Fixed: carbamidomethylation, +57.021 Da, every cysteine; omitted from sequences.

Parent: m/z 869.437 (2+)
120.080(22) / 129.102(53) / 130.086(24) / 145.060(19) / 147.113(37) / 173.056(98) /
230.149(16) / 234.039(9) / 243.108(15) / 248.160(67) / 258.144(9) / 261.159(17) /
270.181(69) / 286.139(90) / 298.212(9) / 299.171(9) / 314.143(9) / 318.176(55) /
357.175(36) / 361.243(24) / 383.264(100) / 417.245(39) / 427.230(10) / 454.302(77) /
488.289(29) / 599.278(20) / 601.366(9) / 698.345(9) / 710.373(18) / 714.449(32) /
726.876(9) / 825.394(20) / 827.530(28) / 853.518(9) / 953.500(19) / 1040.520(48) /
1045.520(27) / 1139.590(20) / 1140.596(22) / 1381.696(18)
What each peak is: y1 at 147.11, y2 at 248.16, y3 at 361.24, y6 at 710.37, y7 at 825.39, y8 at 953.50, y9 at 1040.52, y10 at 1139.59, y12 at 1381.70, y13^2+ at 726.88, b1 at 173.06, b2 at 286.14, b3 at 357.18, b5 at 599.28, b6 at 698.35, y1-18 at 129.10, y1-17 at 130.09, y2-18 at 230.15, a1 at 145.06, a2 at 258.14, int NQ at 243.11, int LAN at 299.17, int ANQ at 314.14, int LANQ at 427.23, imm. F at 120.08, y10 13C at 1140.60
Assignment: [Carbamyl]-ELANQVSKDFSDITK
Confidence: confident, 99%
Modified residues: carbamylation on the N-terminus
Elemental formula: C74H120N20O28
Precursor neutral mass: 1736.859 Da

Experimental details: The sample was obtained from Homo sapiens. The peptides come from proteins digested with trypsin. Fragment ions were generated by HCD.